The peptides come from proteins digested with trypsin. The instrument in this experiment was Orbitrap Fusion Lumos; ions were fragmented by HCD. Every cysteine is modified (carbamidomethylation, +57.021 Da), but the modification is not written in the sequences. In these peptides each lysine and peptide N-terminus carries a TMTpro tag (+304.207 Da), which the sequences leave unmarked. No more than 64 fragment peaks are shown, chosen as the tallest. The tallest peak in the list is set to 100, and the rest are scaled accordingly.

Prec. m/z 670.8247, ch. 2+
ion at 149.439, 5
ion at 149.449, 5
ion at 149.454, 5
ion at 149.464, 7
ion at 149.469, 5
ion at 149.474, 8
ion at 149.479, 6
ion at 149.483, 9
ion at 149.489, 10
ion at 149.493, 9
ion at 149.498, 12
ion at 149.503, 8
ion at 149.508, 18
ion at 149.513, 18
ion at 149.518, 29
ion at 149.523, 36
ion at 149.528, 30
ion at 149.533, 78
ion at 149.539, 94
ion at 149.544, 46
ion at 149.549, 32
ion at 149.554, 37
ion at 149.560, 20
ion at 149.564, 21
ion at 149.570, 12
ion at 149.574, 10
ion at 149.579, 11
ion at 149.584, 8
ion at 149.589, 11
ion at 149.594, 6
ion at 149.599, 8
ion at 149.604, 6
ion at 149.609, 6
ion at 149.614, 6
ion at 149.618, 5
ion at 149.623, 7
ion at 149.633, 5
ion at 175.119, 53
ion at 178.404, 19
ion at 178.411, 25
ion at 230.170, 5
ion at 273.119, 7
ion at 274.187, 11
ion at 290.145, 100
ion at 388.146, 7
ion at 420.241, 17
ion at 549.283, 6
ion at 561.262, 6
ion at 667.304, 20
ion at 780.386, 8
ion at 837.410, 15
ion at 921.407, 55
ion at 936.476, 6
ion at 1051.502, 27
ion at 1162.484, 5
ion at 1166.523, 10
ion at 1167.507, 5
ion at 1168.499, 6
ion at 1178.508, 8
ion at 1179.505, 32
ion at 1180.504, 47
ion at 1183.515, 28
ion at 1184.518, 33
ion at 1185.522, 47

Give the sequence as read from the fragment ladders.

Precursor: m/z 670.8247; charge: 2+; neutral mass: 1339.635 Da.

y ions read from the C-terminal end; the starting point is water plus a proton (19.018):
y1 175.119: +156.101 = R
y2 290.145: +115.026 = D
y(n) 561.262: +271.117 = a gap that fits D + R (order open)
y(n) 921.407: +360.145 = residues not identified by this step
Subtract the last y ion from the whole peptide (MH+): 419.24 = D with the terminal +304.21

b ladder from the N-terminus, baseline proton = 1.007:
b1 420.241: +419.234 = D with the terminal +304.21
b3 667.304: +247.063 = a gap that fits C(+57.02) + S (order open)
b4 780.386: +113.082 = L/I
b5 837.410: +57.024 = G
b6 936.476: +99.066 = V
b7 1051.502: +115.026 = D
b8 1166.523: +115.021 = D
Delta (MH+ - H2O - last b): 156.11 = R

From these steps alone: D[gap 247.063]LGVDDR. Each L may be isoleucine.

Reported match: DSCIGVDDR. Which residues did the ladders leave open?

- SC[Carbamidomethyl]: calculated 247.063, observed 247.063
Calculated mass 1339.636 Da; observed 1339.635 Da.

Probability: 0.99
Annotation: 290.15 (y_2); 921.41 (y_8); 175.12 (y_1); 1051.50 (b_7); 667.30 (b_3); 420.24 (b_1); 837.41 (b_5); 1166.52 (b_8); 780.39 (b_4); 388.15 (y_3-NH3); 273.12 (y_2-NH3); 561.26 (y_5); 936.48 (b_6)